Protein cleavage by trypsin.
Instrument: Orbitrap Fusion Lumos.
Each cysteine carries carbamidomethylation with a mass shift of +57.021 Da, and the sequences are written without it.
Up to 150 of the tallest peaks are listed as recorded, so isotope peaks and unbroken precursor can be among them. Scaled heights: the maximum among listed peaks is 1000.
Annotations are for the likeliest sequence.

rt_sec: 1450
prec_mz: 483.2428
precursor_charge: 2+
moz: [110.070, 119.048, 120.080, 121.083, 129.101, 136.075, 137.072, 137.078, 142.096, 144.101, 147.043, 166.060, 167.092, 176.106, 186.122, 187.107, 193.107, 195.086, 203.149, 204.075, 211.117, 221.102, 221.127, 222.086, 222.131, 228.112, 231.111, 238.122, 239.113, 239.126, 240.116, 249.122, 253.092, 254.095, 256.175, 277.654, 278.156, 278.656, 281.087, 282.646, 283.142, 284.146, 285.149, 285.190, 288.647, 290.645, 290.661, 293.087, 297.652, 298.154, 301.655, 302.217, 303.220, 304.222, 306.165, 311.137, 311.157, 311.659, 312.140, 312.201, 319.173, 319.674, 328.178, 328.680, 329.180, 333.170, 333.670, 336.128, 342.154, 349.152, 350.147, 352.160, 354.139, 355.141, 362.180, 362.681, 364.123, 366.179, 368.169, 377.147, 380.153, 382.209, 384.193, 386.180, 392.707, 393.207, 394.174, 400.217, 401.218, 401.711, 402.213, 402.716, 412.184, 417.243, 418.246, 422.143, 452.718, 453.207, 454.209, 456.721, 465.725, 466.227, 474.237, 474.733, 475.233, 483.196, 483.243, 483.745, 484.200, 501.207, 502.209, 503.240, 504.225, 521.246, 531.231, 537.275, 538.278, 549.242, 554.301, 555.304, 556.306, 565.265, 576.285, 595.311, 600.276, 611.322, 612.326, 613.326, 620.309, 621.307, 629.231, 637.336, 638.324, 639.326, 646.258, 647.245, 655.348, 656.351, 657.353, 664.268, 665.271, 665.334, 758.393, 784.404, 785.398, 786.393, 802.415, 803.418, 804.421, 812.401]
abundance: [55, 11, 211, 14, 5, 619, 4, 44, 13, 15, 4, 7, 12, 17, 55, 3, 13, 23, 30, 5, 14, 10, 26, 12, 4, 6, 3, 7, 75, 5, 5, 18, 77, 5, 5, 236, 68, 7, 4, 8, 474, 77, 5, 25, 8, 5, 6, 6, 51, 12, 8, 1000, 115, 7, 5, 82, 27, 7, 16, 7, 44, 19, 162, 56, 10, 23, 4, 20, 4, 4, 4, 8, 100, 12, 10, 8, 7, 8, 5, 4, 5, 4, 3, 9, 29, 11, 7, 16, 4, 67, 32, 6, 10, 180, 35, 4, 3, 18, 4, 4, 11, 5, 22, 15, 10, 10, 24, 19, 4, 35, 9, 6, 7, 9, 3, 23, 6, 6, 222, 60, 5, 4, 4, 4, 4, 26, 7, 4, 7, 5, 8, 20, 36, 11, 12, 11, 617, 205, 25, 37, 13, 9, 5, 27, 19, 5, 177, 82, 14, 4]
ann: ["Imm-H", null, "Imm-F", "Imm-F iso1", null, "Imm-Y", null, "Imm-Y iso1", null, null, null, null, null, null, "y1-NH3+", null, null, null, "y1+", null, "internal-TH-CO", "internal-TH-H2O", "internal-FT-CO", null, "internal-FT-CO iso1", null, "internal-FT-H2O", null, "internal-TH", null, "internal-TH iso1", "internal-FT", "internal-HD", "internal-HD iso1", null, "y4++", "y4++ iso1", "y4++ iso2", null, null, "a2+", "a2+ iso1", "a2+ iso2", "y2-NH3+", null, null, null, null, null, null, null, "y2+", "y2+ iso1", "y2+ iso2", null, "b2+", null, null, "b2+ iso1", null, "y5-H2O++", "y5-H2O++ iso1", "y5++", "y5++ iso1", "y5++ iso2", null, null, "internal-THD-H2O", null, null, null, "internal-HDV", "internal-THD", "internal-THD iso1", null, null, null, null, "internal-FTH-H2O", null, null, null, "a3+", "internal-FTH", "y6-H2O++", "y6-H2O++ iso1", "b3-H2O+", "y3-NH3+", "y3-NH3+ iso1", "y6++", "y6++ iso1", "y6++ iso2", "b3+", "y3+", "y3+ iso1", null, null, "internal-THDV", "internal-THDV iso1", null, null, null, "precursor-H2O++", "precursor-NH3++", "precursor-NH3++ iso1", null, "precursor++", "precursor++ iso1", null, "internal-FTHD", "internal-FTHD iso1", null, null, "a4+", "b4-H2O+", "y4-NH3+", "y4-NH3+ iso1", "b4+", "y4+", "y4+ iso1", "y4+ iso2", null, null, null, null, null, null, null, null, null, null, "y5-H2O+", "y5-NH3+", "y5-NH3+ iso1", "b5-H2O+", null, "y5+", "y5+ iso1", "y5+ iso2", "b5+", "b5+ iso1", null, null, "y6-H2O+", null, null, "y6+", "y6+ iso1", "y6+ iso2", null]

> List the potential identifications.
YFTHDVR[+28.0313] - 90%